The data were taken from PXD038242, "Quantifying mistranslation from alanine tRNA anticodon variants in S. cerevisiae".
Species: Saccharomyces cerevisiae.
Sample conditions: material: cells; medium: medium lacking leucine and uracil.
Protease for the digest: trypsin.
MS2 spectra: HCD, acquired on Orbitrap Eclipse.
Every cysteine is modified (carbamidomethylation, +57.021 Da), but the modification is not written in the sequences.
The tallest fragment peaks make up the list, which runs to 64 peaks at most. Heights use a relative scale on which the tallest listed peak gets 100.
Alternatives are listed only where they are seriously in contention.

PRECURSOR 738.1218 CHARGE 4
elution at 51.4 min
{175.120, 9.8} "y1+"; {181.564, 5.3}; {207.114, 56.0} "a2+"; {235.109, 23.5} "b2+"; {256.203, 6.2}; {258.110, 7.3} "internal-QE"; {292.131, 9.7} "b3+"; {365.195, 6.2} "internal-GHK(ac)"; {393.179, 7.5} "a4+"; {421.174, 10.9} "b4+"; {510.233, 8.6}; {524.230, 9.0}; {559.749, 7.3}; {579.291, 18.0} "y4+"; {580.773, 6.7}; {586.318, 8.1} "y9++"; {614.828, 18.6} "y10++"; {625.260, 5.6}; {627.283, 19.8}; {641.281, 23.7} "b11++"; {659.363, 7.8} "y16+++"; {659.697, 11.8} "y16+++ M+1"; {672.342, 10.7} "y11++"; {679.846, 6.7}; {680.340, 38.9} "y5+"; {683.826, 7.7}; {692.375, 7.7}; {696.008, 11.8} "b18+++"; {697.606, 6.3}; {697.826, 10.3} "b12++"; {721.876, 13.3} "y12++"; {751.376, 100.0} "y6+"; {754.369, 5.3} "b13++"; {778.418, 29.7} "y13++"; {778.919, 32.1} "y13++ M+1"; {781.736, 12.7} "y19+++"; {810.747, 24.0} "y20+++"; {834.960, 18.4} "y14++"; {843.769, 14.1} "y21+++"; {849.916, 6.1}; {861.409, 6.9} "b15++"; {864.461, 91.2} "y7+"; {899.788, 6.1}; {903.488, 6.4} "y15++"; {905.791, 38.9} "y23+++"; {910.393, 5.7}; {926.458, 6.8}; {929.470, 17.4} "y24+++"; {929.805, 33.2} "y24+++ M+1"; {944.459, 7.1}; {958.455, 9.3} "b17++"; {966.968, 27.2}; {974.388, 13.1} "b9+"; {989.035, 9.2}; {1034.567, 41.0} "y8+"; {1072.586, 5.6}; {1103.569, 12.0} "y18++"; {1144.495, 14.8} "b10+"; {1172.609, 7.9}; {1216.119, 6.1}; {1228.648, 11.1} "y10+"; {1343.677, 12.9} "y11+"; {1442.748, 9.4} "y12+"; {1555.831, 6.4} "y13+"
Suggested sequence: YAGEVSHDDK(ac)HIIVDGHK(ac)IATFQER
Probability correct: 90%
Intensity explained: 82%; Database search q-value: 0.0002; Protein: Glyceraldehyde-3-phosphate dehydrogenase 2 (TDH2, P00358); Protein's organism: Saccharomyces cerevisiae; Stretches of unproven order: F22-E24